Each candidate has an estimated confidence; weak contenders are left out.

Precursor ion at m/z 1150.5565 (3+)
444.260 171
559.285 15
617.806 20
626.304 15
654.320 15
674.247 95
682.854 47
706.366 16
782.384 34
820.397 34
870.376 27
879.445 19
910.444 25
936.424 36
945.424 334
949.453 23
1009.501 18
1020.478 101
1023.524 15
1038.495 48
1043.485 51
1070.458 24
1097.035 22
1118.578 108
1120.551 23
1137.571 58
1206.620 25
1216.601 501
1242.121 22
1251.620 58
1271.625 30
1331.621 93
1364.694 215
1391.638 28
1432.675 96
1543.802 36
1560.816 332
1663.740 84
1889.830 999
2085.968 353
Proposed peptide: GTFYGKGAQQVNLPVPEGC[+71.0371]TDPVAENFDPTAR
Confidence: likely
Next best: none in contention
Observed mass: 3448.648 Da
Marked peaks: 444.26 [y4]; 559.29 [y5]; 617.81 [b12-NH3(2+)]; 626.30 [b12(2+)]; 654.32 [b6]; 674.25 [internal PEGC[+71.0371]TD]; 682.85 [b13(2+)]; 782.38 [b8]; 820.40 [y7]; 910.44 [b9]; 936.42 [y17-H2O(2+)]; 945.42 [y17(2+)]; 949.45 [y8]; 1009.50 [b19(2+)]; 1020.48 [y9]; 1038.50 [b10]; 1043.49 [y19(2+)]; 1120.55 [b11-NH3]; 1137.57 [b11]; 1216.60 [y11]; 1242.12 [b24-H2O(2+)]; 1251.62 [b12]; 1331.62 [y12]; 1364.69 [b13]; 1432.68 [y13]; 1543.80 [b15-NH3]; 1560.82 [b15]; 1663.74 [y15]; 1889.83 [y17]; 2085.97 [y19]

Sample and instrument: The sample was taken from Arabidopsis thaliana. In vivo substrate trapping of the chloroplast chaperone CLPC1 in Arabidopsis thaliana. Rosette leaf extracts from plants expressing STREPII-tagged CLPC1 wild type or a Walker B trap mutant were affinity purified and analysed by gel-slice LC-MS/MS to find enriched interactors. Proteolysis: trypsin. Measured on Q Exactive.